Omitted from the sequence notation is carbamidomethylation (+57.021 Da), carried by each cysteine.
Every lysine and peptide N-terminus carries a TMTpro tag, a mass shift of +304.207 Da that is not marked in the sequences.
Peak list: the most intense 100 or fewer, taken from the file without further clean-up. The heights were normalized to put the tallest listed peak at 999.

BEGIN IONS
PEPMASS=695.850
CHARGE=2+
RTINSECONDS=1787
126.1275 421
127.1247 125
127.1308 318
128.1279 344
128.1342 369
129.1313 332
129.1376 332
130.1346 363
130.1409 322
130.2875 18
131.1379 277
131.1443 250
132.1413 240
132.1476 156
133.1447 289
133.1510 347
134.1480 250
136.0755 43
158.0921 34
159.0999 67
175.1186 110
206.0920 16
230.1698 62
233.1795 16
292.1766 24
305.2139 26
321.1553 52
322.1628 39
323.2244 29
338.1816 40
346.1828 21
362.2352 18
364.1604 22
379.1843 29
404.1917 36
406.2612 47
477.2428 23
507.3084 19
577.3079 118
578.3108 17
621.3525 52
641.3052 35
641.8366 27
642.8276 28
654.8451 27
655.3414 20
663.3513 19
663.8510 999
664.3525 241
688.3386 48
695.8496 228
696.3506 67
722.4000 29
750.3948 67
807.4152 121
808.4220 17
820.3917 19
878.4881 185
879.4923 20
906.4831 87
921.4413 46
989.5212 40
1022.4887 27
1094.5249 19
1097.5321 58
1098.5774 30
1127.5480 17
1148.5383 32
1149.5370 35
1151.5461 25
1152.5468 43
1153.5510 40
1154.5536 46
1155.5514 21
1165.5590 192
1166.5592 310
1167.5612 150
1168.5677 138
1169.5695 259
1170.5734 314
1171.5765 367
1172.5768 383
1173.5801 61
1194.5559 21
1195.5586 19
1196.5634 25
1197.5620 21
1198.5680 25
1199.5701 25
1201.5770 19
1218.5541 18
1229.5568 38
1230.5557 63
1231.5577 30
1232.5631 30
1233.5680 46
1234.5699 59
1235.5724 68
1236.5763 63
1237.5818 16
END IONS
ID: TTNEGVM(+15.99)YR, probability 0.90
Elemental formula: C52[13C]7H96N14[15N]2O20S
Calculated mass: 1389.6883 Da
Intensity explained: 67%
Bonds covered: 8 of 8
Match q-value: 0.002
Protein match: Fibronectin (FN1, P02751)
Position in protein: 471-479
Measured neutral mass: 1389.685 Da
Order not fixed by the main ion series: none
Peak labels:
126.13 → reporter
127.12 → reporter
127.13 → reporter
128.13 → reporter
128.13 → reporter
129.13 → reporter
129.14 → reporter
130.13 → reporter
130.14 → reporter
131.14 → reporter
131.14 → reporter
132.14 → reporter
132.15 → reporter
133.14 → reporter
133.15 → reporter
134.15 → reporter
136.08 → imm. Y
158.09 → y1-NH3
175.12 → y1
305.21 → intact tag
321.16 → y5²⁺
338.18 → y2
406.26 → b1
507.31 → b2
577.31 → y5-CH4SO
578.31 → y5-CH4SO+i
621.35 → b3
641.31 → y5
663.85 → precursor-CH4SO²⁺
664.35 → precursor-CH4SO²⁺+i
695.85 → precursor²⁺
696.35 → precursor²⁺+i
722.40 → a4
750.39 → b4
807.42 → b5
808.42 → b5+i
820.39 → y7-CH4SO
878.49 → a6
879.49 → a6+i
906.48 → b6
921.44 → y8-CH4SO
989.52 → b7-CH4SO
1198.57 → b8-H2O
1199.57 → b8-H2O+i

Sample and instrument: Source species: Homo sapiens. The digestion used trypsin. Instrument: Orbitrap Exploris 480, HCD.